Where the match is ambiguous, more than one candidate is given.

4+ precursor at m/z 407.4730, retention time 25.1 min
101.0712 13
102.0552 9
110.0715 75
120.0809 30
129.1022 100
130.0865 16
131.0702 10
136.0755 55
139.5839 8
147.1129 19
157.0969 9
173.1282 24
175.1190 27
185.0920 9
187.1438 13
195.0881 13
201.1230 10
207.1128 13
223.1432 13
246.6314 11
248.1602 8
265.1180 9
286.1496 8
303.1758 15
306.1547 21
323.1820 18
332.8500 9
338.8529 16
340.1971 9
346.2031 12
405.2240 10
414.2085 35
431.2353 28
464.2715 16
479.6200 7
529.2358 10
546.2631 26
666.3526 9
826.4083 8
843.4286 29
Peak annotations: y1 at 175.12; y2 at 303.18; y3 at 431.24; y4 at 546.26; y7 at 843.43; b3 at 323.18; y2-NH3 at 286.15; y3-NH3 at 414.21; y4-NH3 at 529.24; y4-NH3 2+ at 265.12; y7-NH3 at 826.41; b3-NH3 at 306.15; b4-NH3 at 405.22; b5-NH3 2+ at 246.63; int(PS-CO) at 157.10; int(SL-CO) at 173.13; int(PS) at 185.09; int(GH) at 195.09; int(SL) at 201.12; Imm-Q at 101.07; Imm-H at 110.07; Imm-F at 120.08
First choice: KGHVSFKPSLDQQR (strong, 90%)
Chemical formula: C71H115N23O21; Monoisotopic mass: 1625.8638 Da; Error: -0.5 ppm; Matched intensity: 56%; Cleavages seen: 6 of 13; Protein match: Inter-alpha-trypsin inhibitor heavy chain H3 (ITIH3, Q06033); Position in protein: 221-234; Precursor neutral mass: 1625.863 Da; Stretches of unproven order: K1-H3, V4-K7, P8-L10

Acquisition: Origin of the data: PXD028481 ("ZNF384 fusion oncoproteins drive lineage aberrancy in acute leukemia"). Species sampled: Homo sapiens. Conditions of this sample: extract: RIME chromatin immunoprecipitation. Proteolysis was carried out with trypsin. Spectra were acquired by HCD fragmentation; the instrument was Q Exactive.